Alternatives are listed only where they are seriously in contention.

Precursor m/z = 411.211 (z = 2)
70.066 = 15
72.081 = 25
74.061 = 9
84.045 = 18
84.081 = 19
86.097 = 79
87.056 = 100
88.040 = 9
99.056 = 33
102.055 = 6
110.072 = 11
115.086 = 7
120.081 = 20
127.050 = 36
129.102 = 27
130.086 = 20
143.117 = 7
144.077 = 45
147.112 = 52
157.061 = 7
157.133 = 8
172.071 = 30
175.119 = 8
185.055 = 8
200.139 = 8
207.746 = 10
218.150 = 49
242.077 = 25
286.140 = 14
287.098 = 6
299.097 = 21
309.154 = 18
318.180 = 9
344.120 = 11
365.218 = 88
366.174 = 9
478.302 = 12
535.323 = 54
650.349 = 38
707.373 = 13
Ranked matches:
1. (+57.02)-GGDGIFAK, 85%
Chemical formula: C36H56N10O12 | Theoretical neutral mass: 820.4079 Da | Bond coverage: 7 of 7 | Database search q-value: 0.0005 | Source protein: Dipeptide/oligopeptide ABC transporter periplasmic protein (RAM_41245, A0A9R0P5V1) | Position in protein: 424-431 | Species: Amycolatopsis mediterranei
Assigned peaks: {"84.081": "K-NH3 immonium", "86.097": "L/I immonium", "87.056": "a1", "88.040": "D immonium", "120.081": "F immonium", "129.102": "y1-H2O", "130.086": "y1-NH3", "144.077": "a2", "147.112": "y1", "172.071": "b2", "200.139": "y2-H2O", "218.150": "y2", "286.140": "internal DGI", "287.098": "b3", "318.180": "internal GIF", "344.120": "b4", "365.218": "y3", "478.302": "y4", "535.323": "y5", "650.349": "y6", "707.373": "y7"}

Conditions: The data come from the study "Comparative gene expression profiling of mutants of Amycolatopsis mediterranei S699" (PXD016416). Sample: Amycolatopsis mediterranei S699. Conditions of this sample: material: cells. Proteins were subjected to digestion with trypsin. Acquired on Q Exactive.